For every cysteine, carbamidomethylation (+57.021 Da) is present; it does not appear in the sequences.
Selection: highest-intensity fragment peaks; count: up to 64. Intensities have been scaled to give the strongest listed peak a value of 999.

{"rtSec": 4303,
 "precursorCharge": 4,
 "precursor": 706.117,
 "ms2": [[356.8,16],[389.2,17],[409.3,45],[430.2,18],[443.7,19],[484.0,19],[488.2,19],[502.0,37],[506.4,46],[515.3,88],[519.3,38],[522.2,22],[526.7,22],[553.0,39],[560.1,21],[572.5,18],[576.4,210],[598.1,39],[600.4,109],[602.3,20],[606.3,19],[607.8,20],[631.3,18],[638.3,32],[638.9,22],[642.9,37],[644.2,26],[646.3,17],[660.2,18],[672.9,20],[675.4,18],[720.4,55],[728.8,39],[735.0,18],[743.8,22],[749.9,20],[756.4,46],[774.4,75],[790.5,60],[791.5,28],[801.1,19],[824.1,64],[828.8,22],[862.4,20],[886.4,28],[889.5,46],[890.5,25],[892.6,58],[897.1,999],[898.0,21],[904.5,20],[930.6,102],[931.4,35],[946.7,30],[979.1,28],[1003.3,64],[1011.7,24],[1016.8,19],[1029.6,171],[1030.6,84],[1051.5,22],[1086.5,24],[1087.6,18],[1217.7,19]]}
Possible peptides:
  TTAPSVYPLVPGCSGTSGSLVTLGCLVK (highly likely)
Modifications: only the fixed ones; Molecular formula: C123H205N31O40S2; Calculated mass: 2820.4402 Da; Matched intensity: 58%
Peak annotations: y4 (519.3); y5 (576.4); y7 (790.5); y8 (889.5); y18(2+) (897.1); y19(2+) (946.7); y21(2+) (1051.5); b7 (720.4); b9 (930.6); b10 (1029.6); b10(2+) (515.3); y7 13C (791.5); y8 13C (890.5); b9 13C (931.4); b10 13C (1030.6)

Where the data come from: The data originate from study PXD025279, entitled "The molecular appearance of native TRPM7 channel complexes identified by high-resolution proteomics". The digest was prepared with trypsin. MS instrument: LTQ Orbitrap Elite. Low-resolution MS/MS; allow 0.5 m/z on fragment masses.